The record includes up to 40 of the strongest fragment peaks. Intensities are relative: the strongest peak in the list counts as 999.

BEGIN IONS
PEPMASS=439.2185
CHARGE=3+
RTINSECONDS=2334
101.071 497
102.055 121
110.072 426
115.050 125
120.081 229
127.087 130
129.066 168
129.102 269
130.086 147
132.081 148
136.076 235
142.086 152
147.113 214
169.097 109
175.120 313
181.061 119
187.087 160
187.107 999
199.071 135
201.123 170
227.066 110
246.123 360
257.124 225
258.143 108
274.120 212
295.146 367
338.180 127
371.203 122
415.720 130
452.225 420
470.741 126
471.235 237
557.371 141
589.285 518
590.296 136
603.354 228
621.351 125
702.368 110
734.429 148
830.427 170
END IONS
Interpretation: EDIQGALHNYR (near certain)
Chemical formula: C56H86N18O19; Calculated monoisotopic mass: 1314.6317 Da; Explained intensity: 45%; Bond coverage: 6 of 10; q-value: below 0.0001; Species: Homo sapiens; Measured neutral mass: 1314.634 Da
Ion assignments:
y1: 175.120
y2: 338.180
y3: 452.225
y4: 589.285
y4++: 295.146
y5: 702.368
y7: 830.427
y7++: 415.720
y8-NH3++: 471.235
b2-H2O: 227.066
a1: 102.055
internal QGA: 257.124
immonium Q: 101.071
immonium H: 110.072
immonium Y: 136.076

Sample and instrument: The sample comes from Homo sapiens. Protease for the digest: trypsin. Instrument and fragmentation method: Q Exactive HF, HCD.